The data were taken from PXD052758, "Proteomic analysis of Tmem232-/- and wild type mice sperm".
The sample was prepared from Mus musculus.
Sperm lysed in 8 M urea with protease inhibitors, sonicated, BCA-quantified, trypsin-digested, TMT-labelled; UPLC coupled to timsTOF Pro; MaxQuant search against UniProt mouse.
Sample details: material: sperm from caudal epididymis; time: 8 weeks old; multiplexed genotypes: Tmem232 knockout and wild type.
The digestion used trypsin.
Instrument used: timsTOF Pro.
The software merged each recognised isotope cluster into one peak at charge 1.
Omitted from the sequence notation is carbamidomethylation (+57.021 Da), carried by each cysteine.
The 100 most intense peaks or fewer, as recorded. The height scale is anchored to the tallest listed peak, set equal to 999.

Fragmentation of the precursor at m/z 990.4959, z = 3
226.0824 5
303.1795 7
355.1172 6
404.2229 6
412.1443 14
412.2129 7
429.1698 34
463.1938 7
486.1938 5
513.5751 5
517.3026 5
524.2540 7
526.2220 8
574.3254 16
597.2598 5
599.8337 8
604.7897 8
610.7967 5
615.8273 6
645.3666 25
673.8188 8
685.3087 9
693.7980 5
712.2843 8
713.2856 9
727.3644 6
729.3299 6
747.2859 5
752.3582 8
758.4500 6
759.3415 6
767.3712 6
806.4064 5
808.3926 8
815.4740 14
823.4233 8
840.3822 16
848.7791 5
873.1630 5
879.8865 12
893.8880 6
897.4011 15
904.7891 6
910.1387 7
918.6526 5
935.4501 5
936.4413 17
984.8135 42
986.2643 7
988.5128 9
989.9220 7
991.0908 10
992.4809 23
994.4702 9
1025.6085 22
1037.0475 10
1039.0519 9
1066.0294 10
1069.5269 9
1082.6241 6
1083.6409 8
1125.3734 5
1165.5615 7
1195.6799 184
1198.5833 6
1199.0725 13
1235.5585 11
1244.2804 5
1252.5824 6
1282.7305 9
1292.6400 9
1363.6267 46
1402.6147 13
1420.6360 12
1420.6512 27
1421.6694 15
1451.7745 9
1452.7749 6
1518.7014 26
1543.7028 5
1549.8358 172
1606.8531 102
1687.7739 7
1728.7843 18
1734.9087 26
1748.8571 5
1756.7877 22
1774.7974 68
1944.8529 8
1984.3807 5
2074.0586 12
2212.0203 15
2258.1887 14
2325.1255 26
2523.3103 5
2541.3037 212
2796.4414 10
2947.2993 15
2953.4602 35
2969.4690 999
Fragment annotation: 303.1795 y3; 404.2229 y4; 517.3026 y5; 574.3254 y6; 645.3666 y7; 758.4500 y8; 815.4740 y9; 1025.6085 y11; 1082.6241 y12; 1195.6799 y13; 1549.8358 y17; 1606.8531 y18; 1734.9087 y19; 988.5128 y22(2+); 1037.0475 y23(2+); 2258.1887 y25; 2541.3037 y28; 429.1698 b5; 526.2220 b6; 712.2843 b8; 840.3822 b9; 897.4011 b10; 994.4702 b11; 1235.5585 b14; 1363.6267 b15; 1420.6512 b16; 1687.7739 b19; 1774.7974 b20; 1944.8529 b22; 2212.0203 b25; 2325.1255 b26; 1198.5833 b27(2+); 2523.3103 y28-H2O; 226.0824 b3-H2O; 412.1443 b5-NH3; 1756.7877 b20-H2O; 984.8135 p-NH3(3+); 2969.4690 p
Hits:
1. GDAGQPGEKGPP[+15.9949]GAQGPP[+15.9949]GSP[+15.9949]GPLGIAGLTGAR: speculative, 35%
Precursor neutral mass: 2968.466 Da